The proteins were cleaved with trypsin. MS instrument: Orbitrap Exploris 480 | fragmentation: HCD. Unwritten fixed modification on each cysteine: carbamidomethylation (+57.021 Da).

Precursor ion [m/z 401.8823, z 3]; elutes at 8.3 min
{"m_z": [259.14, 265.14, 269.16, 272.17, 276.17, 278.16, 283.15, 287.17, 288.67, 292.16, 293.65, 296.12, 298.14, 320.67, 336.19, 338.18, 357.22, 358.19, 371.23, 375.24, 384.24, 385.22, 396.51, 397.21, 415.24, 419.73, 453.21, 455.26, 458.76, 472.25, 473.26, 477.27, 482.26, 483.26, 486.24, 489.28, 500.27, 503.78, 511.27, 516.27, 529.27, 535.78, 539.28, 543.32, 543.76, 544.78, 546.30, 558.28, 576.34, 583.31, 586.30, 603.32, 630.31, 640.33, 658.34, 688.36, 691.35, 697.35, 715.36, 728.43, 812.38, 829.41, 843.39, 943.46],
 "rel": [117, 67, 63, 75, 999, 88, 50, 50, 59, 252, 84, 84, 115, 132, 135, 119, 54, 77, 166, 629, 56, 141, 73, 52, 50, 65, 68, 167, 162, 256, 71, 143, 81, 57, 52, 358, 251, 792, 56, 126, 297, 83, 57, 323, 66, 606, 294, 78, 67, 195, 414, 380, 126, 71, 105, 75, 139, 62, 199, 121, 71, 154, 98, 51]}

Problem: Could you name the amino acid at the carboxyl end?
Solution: R = arginine.

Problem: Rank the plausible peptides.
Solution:
  KLEETGGNVTR	almost certain

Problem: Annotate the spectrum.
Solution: 276.17 y2, 375.24 y3, 489.28 y4, 546.30 y5, 603.32 y6, 371.23 b3, 500.27 b4, 658.34 b6, 715.36 b7, 358.19 b7^2+, 829.41 b8, 259.14 y2-NH3, 357.22 y3-H2O, 472.25 y4-NH3, 529.27 y5-NH3, 265.14 y5-NH3^2+, 586.30 y6-NH3, 293.65 y6-NH3^2+, 482.26 b4-H2O, 583.31 b5-H2O, 292.16 b5-H2O^2+, 640.33 b6-H2O, 320.67 b6-H2O^2+, 697.35 b7-H2O, 812.38 b8-NH3

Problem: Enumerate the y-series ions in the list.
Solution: y2, y3, y4, y5 and y6.

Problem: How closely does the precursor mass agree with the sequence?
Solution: The calculated m/z is 401.8824, so the error is -0.4 ppm.

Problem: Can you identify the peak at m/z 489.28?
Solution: m/z 489.28 represents y4, namely the last 4 residues (NVTR), charge 1+.

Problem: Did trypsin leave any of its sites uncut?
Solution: 1 in total, after K1.